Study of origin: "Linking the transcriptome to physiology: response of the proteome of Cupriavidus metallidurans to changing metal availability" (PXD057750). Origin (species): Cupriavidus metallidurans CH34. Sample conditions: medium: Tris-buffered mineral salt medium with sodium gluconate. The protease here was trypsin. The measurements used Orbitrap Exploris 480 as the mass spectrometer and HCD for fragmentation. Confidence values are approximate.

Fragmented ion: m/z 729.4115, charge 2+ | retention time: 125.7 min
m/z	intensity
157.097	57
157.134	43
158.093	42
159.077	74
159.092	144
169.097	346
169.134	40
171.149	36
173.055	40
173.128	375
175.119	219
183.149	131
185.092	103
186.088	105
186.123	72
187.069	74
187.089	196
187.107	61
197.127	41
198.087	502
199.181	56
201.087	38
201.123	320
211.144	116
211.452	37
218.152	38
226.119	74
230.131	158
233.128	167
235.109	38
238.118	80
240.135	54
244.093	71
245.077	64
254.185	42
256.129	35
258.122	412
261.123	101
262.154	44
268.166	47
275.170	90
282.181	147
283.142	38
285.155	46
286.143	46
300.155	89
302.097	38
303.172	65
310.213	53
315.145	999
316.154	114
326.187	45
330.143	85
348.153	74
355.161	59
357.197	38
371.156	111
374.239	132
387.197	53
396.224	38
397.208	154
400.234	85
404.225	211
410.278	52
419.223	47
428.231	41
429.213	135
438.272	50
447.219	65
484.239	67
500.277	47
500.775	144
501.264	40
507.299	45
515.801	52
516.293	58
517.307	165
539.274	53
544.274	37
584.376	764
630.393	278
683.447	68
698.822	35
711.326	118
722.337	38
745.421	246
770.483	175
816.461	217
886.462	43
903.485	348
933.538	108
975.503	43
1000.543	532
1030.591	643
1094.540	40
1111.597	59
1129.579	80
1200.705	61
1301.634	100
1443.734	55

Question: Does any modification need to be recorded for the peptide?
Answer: None to report.

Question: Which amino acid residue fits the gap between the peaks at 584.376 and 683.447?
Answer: The peaks are 99.071 apart, matching valine (V) with residue mass 99.068.

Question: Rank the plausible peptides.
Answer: AWGLPYSVPLVGAK, probability 0.99

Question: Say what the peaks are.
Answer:
159.092 W immonium
201.123 y2-NH3
218.152 y2
230.131 a2
258.122 b2
268.166 int GLP
275.170 y3
310.213 int VPL
315.145 b3
330.143 int PYS-H2O
348.153 int PYS
374.239 y4
400.234 a4
428.231 b4
438.272 int PLVGA
515.801 y10(2+)
544.274 int PYSVP
584.376 y6
683.447 y7
770.483 y8
933.538 y9
1030.591 y10
1200.705 y12